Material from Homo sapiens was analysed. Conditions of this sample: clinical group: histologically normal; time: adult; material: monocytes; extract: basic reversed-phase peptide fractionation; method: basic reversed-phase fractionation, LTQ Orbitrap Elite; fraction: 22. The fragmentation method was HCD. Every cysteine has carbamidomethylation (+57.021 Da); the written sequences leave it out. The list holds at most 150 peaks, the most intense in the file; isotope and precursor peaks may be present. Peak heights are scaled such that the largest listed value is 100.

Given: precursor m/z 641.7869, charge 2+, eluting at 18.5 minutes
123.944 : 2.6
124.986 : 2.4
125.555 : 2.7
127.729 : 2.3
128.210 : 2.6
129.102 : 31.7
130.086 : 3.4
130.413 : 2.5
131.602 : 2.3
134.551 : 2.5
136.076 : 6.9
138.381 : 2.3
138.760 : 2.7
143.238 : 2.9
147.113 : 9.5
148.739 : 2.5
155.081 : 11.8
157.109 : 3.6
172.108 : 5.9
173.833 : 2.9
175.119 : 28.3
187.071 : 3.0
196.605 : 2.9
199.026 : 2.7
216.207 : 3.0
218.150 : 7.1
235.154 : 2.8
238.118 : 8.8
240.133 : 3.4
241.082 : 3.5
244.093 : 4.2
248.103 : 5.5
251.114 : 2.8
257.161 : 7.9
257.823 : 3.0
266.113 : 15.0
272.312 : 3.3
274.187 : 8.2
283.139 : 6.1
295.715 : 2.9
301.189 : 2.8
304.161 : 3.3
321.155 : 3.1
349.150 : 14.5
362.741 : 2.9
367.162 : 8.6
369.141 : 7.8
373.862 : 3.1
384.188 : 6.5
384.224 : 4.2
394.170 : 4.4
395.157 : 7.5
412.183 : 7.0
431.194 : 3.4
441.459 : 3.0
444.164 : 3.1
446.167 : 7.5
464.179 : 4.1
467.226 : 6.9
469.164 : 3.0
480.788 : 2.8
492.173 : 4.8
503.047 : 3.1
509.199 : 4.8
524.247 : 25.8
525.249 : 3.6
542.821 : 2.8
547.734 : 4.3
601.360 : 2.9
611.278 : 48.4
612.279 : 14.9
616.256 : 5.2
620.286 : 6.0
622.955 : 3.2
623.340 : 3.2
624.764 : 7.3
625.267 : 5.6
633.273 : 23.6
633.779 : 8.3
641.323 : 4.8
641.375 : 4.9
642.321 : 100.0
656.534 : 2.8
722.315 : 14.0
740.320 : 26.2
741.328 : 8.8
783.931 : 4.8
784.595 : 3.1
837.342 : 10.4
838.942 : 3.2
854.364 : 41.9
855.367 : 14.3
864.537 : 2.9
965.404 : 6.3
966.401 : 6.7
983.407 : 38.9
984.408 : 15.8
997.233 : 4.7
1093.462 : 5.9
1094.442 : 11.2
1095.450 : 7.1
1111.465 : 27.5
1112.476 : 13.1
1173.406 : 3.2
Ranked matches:
  [Carbamyl]-KQENESGYER: 99%
Theoretical neutral mass: 1281.5586 Da; Error: +0.5 ppm; Bonds covered: 9 of 9; Source protein: Heterogeneous nuclear ribonucleoprotein U-like protein 1 (HNRNPUL1, Q9BUJ2); Protein positions: 117-126; Species: Homo sapiens
Matched peaks:
m/z 136.076: Y immonium
m/z 157.109: y_1-H2O
m/z 172.108: b_1
m/z 175.119: y_1
m/z 244.093: int(EN)
m/z 283.139: b_2-NH3
m/z 304.161: y_2
m/z 412.183: b_3-NH3
m/z 467.226: y_3
m/z 524.247: y_4
m/z 525.249: y_4 M+1
m/z 611.278: y_5
m/z 612.279: y_5 M+1
m/z 633.273: precursor-NH3++
m/z 633.779: precursor-NH3++ M+1
m/z 722.315: y_6-H2O
m/z 740.320: y_6
m/z 741.328: y_6 M+1
m/z 837.342: y_7-NH3
m/z 854.364: y_7
m/z 855.367: y_7 M+1
m/z 965.404: y_8-H2O
m/z 966.401: y_8-H2O M+1
m/z 983.407: y_8
m/z 984.408: y_8 M+1
m/z 1093.462: y_9-H2O
m/z 1094.442: y_9-NH3
m/z 1095.450: y_9-NH3 M+1
m/z 1111.465: y_9
m/z 1112.476: y_9 M+1